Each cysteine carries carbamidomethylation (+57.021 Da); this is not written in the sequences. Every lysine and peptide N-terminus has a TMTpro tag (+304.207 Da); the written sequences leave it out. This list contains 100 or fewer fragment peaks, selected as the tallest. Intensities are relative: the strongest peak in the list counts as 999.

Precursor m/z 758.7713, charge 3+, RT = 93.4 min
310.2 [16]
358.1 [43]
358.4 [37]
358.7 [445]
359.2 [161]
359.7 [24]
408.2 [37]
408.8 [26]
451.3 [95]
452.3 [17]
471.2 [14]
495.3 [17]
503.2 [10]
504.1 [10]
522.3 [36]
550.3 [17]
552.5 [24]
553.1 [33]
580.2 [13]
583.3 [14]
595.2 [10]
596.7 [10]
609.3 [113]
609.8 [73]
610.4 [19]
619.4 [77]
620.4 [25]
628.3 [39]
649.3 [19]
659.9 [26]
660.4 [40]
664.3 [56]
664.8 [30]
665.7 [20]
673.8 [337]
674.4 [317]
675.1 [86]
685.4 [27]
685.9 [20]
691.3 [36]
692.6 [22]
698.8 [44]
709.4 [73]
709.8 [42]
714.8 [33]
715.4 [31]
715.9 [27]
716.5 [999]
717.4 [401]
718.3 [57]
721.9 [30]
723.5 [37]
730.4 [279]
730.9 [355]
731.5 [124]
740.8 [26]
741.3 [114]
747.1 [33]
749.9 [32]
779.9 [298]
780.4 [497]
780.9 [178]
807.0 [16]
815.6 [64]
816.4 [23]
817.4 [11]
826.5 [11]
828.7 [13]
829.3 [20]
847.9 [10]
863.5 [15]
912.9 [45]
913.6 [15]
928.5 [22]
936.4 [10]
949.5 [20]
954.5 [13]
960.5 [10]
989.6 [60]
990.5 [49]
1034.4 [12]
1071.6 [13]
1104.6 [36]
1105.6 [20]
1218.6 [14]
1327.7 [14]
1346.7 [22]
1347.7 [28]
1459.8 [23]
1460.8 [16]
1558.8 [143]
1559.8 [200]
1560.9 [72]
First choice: WINDGVDLEIVPPAK (almost certain)
Modifications: only the fixed ones
Elemental formula: C93[13C]14H170N20[15N]4O29
Error: +0.2 ppm
Intensity explained: 53%
Protein match: UDP-N-acetylglucosamine 1-carboxyvinyltransferase (KY5_6128c, A0A291QI05)
Residues whose order the peaks leave open: W1-V6
Fragment assignments: y4++ (358.7), y1 (451.3), y1 iso1 (452.3), y2 (522.3), b8++ (609.3), y3 (619.4), y3 iso1 (620.4), b9++ (673.8), y4 (716.5), y4 iso1 (717.4), b10++ (730.9), b11++ (780.4), y5 (815.6), y6 (928.5), b6 (989.6), b7 (1104.6), b7 iso1 (1105.6), b9 (1346.7), b10 (1459.8), b10 iso1 (1460.8), b11 (1558.8)

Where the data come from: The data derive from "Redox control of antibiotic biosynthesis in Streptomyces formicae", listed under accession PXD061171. The sample was obtained from Streptomyces formicae. Conditions of this sample: material: whole-cell biomass; medium: SFM agar; time: 5 days growth. Proteolysis was carried out with trypsin. The instrument in this experiment was Orbitrap Eclipse; ions were fragmented by CID. Fragment m/z values are accurate only to about 0.5.